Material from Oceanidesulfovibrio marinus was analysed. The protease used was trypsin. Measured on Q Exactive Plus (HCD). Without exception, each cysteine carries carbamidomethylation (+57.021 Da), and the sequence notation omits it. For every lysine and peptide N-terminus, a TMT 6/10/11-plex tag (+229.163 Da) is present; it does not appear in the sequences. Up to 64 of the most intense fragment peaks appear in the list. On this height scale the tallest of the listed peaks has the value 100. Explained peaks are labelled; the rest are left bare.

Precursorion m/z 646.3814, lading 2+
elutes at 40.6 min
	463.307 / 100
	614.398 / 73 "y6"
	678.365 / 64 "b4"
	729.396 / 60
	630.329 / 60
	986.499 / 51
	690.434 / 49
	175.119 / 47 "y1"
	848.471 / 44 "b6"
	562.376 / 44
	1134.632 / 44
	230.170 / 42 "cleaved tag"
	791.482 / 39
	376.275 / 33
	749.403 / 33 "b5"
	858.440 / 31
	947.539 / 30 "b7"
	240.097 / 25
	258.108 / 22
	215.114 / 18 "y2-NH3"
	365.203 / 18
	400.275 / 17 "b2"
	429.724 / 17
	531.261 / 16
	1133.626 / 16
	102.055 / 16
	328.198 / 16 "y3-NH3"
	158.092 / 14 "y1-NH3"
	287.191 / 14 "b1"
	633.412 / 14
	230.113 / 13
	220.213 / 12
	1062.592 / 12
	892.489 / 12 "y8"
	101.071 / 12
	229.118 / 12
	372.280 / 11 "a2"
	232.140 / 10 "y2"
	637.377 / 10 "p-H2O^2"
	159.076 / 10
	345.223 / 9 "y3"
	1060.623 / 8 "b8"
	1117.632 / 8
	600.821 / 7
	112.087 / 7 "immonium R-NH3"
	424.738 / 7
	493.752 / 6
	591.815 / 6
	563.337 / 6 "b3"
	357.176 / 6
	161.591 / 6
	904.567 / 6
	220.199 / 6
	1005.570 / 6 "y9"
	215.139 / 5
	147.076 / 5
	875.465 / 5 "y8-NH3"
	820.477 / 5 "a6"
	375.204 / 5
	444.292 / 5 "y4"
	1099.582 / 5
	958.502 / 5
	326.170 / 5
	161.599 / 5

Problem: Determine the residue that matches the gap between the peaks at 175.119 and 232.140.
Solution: The two peaks differ by 57.021; this matches glycine (G), residue mass 57.021.

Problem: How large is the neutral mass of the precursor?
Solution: The calculation (m/z − 1.00728) × 2 returns 1290.748 Da.

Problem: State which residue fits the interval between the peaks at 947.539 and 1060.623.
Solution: The observed gap, 113.084, agrees with the residue mass of leucine or isoleucine (L/I), 113.084.

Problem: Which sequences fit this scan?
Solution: GLYDAVVLGR (firm)

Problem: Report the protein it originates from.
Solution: Universal stress protein (DQK91_17600, A0A6P1ZC84), residues 106 to 115.

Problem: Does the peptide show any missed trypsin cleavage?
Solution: No.

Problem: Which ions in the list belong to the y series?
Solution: y1, y2, y3, y4, y6, y8 and y9.

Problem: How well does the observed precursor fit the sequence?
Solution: Computed m/z 646.3822, giving -1.3 ppm error.